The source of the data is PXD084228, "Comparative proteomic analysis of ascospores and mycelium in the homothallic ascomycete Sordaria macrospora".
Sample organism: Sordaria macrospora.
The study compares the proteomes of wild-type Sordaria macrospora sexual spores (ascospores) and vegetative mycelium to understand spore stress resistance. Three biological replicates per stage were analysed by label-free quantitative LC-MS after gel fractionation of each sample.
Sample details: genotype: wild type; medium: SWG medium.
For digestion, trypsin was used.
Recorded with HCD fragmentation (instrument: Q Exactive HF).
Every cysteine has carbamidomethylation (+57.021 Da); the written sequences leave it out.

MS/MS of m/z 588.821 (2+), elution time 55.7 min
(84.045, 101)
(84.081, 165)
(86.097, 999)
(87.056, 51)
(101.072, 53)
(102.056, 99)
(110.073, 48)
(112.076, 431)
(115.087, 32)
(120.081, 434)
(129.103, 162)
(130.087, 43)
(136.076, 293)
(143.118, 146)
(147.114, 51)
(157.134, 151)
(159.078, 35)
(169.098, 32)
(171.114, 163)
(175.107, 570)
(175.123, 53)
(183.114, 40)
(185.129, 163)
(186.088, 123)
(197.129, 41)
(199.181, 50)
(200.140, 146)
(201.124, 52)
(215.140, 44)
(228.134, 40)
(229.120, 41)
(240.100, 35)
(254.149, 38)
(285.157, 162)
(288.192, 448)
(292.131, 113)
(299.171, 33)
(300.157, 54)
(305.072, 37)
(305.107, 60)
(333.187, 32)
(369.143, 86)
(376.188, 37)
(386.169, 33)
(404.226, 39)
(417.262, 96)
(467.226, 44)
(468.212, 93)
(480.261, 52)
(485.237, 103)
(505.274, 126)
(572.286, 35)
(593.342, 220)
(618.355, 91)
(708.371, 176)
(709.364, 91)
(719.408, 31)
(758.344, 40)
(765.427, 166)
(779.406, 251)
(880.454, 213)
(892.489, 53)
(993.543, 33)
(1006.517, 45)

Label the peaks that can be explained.
mz,ion
333.187,y3 +TGR
480.261,y4 +F
593.342,y5 +I
708.371,y6 +D
779.406,y7 +A
892.489,y8 +L
1006.517,y9 +N
171.114,b2 +VA
285.157,b3 +N
143.118,a2
299.171,int. ANL
300.157,int. LAD
376.188,int. DIF
86.097,immonium L/I
87.056,immonium N
120.081,immonium F

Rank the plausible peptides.
1. VANLADIFTGR - 99%

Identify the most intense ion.
m/z 86.097 is labelled immonium L/I, which refers to the immonium ion of leucine or isoleucine.

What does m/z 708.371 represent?
Ion: y6. m/z: 708.371. Corresponds to the last 6 residues (DIFTGR), charge 1+.

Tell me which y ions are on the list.
y3, y4, y5, y6, y7, y8 and y9.

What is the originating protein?
Ran GTPase activating protein 1 (SMACR_02927, A0A8S8ZUX9), residues 66 to 76.